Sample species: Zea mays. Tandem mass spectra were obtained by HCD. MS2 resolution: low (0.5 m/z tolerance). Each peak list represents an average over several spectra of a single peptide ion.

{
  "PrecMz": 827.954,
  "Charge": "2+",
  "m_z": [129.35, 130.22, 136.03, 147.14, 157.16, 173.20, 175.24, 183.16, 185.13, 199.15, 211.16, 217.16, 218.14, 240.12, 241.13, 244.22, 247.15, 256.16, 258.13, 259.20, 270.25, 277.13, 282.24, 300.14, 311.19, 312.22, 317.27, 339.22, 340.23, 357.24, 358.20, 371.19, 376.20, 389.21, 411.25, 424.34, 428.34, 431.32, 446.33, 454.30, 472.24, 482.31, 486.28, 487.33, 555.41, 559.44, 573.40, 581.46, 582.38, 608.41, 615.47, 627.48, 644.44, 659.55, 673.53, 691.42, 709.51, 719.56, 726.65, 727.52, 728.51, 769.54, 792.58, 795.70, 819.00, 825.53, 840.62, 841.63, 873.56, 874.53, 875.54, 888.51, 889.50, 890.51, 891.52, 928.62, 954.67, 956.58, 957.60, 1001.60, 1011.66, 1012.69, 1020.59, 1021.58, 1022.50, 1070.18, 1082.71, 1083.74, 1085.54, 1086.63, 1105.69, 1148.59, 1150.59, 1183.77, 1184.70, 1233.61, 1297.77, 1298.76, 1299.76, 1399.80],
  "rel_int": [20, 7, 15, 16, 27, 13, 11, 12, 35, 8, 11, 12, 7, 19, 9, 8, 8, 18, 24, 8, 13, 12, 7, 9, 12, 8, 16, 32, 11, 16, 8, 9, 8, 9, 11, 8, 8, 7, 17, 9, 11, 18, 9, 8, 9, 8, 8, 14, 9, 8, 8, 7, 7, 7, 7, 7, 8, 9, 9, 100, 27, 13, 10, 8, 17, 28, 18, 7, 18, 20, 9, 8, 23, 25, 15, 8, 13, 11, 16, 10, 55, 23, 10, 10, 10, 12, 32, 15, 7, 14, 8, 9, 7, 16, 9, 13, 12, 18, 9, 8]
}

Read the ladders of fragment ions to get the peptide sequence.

The 2+ precursor ion, m/z 827.954, has neutral mass 1653.893 Da.

From a start of water plus a proton (19.018), the y ions read from the C-terminal end:
y1 147.14: +128.12 = K/Q
y3 317.27: +170.13 = a gap consistent with A + V, or G + L/I
y4 446.33: +129.06 = E
y5 559.44: +113.11 = L/I
y7 727.52: +168.08 = a gap consistent with A + P
y8 840.62: +113.10 = L/I
y9 954.67: +114.05 = N
y10 1011.66: +56.99 = G
y11 1082.71: +71.05 = A
y12 1183.77: +101.06 = T
y13 1298.76: +114.99 = D
y14 1399.80: +101.04 = T
Taking the last y ion from MH+ leaves 255.10 = a gap consistent with R + V

b series, N-terminal residue first, counted from a proton (1.007):
b2 185.13: +184.12 = a gap consistent with A + L/I, or P + S
b3 256.16: +71.03 = A
b4 357.24: +101.08 = T
b5 472.24: +115.00 = D
b6 573.40: +101.16 = T
b7 644.44: +71.04 = A
b? 928.62: +284.18 = a gap consistent with F + H, or H + M(+15.99), or K/Q + R

Sequence with mass gaps: (184.12 Da)ATDTAGNL(168.08 Da)LE(170.13 Da)(K/Q). Mass does not tell L from I, so L stands for either.

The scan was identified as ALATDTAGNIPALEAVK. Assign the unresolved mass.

The gap of 184.12 is AL, calculated 184.121.
The gap of 168.08 is PA, calculated 168.090.
The gap of 170.13 is AV, calculated 170.106.
Its calculated mass is 1653.894 Da, and the precursor gives 1653.893.

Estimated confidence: firm, 99%
Fragment annotation: {"y1": 147.14, "y3": 317.27, "y4": 446.33, "y5": 559.44, "y7": 727.52, "y8": 840.62, "y9": 954.67, "y10": 1011.66, "y11": 1082.71, "y12": 1183.77, "y13": 1298.76, "y14": 1399.80, "y16++": 792.58, "b2": 185.13, "b3": 256.16, "b4": 357.24, "b5": 472.24, "b6": 573.40, "b7": 644.44, "b10": 928.62, "y4-H2O": 428.34, "y7-H2O": 709.51, "y14-H2O++": 691.42, "b4-H2O": 339.22, "b5-H2O": 454.30, "b6-H2O": 555.41, "a2": 157.16, "parent-H2O++": 819.00, "y7 M+1": 728.51, "y8 M+1": 841.63, "y10 M+1": 1012.69, "y11 M+1": 1083.74, "y12 M+1": 1184.70, "y13 M+1": 1299.76}